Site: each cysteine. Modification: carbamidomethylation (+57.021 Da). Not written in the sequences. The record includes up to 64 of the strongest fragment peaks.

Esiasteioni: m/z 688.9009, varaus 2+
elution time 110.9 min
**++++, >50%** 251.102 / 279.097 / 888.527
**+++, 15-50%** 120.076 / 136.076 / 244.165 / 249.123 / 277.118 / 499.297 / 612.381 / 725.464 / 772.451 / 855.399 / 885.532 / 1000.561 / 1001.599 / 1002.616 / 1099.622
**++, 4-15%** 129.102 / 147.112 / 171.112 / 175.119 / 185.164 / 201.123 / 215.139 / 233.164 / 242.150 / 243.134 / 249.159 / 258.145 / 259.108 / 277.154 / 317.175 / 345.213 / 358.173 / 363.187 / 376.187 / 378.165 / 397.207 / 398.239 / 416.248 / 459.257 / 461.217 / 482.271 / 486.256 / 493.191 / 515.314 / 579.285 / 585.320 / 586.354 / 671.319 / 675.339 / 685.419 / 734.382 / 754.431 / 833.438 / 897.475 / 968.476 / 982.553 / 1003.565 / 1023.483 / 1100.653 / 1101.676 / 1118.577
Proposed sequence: EFVIYLLPNLR
Match probability: 99%
Other possibilities: none close
Formula: C67H105N15O16
Matched intensity: 30%
Backbone bonds with an ion: 7 of 10
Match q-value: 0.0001
Precursor neutral mass: 1375.787 Da
Stretches of unproven order: E1-F2, P8-L10
Assigned peaks: 136.076 Imm-Y, 175.119 y1, 249.123 a2, 259.108 b2-H2O, 277.118 b2, 358.173 b3-H2O, 376.187 b3, 482.271 y4-NH3, 499.297 y4, 612.381 y5, 725.464 y6, 888.527 y7
Looks chimeric with: DYVDISVAVATPK (2+), giving 147.112 y1, 244.165 y2, 279.097 b2, 345.213 y3, 378.165 b3, 416.248 y4, 493.191 b4, 515.314 y5, 586.354 y6, 685.419 y7, 772.451 y8, 885.532 y9, 1000.561 y10

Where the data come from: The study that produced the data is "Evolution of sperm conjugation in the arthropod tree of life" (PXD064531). Sample details: organism: Cuerna striata; material: spermatostyles (pooled from several males); extract: SDS-PAGE gel slice, in-gel tryptic digest; fraction: gel slice 2. The proteins underwent trypsin digestion. The instrument in this experiment was Orbitrap Fusion Lumos.